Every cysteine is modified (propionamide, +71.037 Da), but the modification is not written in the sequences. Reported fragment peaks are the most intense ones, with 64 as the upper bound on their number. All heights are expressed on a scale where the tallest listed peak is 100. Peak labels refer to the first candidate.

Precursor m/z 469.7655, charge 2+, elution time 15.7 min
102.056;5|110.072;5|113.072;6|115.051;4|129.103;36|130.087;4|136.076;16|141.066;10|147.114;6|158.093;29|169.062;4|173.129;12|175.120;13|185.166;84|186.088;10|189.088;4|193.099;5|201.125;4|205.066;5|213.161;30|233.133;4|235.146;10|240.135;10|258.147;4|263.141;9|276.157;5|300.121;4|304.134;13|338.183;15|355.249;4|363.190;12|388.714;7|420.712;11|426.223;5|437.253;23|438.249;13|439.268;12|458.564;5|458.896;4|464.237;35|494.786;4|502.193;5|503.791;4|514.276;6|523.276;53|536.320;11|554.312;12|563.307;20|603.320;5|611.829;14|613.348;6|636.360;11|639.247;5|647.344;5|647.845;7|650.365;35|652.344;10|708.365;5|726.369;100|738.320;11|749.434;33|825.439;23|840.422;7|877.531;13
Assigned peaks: 102.056 immonium E | 129.103 y1-18 | 130.087 y1-17 | 136.076 immonium Y | 147.114 y1 | 185.166 a2 | 213.161 b2 | 258.147 y2-18 | 276.157 y2 | 363.190 y3 | 464.237 y4 | 563.307 y5 | 708.365 y6-18 | 726.369 y6 | 825.439 y7
Rank 1: IVYVTSEK [very high, 99%]
Monoisotopic mass: 937.5120 Da
Mass error: +4.7 ppm
Protein: Chromosomal replication initiator protein DnaA (dnaA, A0A1M6D235)
Measured neutral mass: 937.516 Da

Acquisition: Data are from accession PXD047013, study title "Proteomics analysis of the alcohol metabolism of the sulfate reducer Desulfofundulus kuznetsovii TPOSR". Sampled organism(s): Desulfofundulus sp. TPOSR. Sample details: strain: TPOSR (DSM 110707); genome: GCF_011393055.1; material: cells; treatment: lactate (20 mM) as electron donor; time: mid-exponential phase. Digestion: trypsin. Spectra from Orbitrap Exploris 480, fragmentation method HCD.